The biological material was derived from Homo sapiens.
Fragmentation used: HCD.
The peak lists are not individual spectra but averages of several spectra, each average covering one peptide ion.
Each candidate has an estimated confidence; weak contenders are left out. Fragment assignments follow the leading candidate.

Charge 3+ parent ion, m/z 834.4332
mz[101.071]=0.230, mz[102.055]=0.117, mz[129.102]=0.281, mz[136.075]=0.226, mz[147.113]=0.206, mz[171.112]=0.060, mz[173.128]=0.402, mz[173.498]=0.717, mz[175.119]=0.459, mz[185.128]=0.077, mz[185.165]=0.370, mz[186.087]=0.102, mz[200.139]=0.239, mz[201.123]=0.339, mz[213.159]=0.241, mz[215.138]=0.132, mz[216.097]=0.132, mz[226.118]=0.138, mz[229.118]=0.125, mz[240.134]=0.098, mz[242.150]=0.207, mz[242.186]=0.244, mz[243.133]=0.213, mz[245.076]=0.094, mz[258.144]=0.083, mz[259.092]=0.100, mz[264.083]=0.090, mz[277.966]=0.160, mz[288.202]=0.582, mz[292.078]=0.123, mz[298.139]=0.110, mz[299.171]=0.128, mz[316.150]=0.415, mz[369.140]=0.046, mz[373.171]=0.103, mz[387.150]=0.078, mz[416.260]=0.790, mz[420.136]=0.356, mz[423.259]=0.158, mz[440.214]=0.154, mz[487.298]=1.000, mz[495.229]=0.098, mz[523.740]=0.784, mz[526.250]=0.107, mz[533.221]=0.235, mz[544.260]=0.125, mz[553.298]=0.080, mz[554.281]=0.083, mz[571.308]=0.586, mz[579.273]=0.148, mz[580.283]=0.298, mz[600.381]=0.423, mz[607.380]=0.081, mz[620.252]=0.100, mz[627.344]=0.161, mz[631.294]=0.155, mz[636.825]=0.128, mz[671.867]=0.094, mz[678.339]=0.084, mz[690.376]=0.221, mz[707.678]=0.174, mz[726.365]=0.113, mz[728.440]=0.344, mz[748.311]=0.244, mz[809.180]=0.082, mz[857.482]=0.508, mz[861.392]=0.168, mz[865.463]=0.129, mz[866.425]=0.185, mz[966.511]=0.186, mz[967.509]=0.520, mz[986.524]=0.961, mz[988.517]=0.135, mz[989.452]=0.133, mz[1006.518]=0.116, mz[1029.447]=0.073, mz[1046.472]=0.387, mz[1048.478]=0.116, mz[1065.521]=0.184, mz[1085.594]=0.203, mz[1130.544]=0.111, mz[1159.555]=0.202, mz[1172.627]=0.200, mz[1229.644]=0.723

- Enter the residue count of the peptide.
  Residue count: 22.

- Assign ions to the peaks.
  {"101.071": "imm(Q)", "102.055": "imm(E)", "171.112": "int. GL", "173.128": "int. LS-CO", "175.119": "y1", "185.128": "int. LA", "186.087": "int. QG", "201.123": "int. LS", "216.097": "int. SQ", "229.118": "int. VE", "240.134": "int. IGS-H2O", "242.150": "int. QL", "258.144": "int. IGS", "259.092": "int. EE", "264.083": "a2", "288.202": "y2", "292.078": "b2", "298.139": "int. SVE-H2O", "299.171": "int. IQG", "316.150": "int. SVE", "369.140": "int. EEQ-H2O", "373.171": "int. GSVE", "387.150": "int. EEQ", "416.260": "y3", "420.136": "b3", "487.298": "y4", "533.221": "b4", "600.381": "y5", "620.252": "b5", "671.867": "y12 2+", "728.440": "y6", "748.311": "b6", "857.482": "y7", "861.392": "b7", "986.524": "y8", "989.452": "b8", "1029.447": "b9-NH3", "1046.472": "b9", "1085.594": "y9", "1159.555": "b10", "1172.627": "y10", "1229.644": "y11"}

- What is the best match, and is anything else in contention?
  C(cam)MQLSQIQGLIGSVEEQLAQLR
ID confidence: very high
Next best: none

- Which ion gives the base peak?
  m/z 487.298 is due to y4, that is, the last 4 residues (AQLR), charge 1+.

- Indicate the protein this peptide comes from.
  Keratin, type I cytoskeletal 16 (KRT16, P08779), residues 369 to 390.

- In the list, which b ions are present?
  b2, b3, b4, b5, b6, b7, b8, b9 and b10.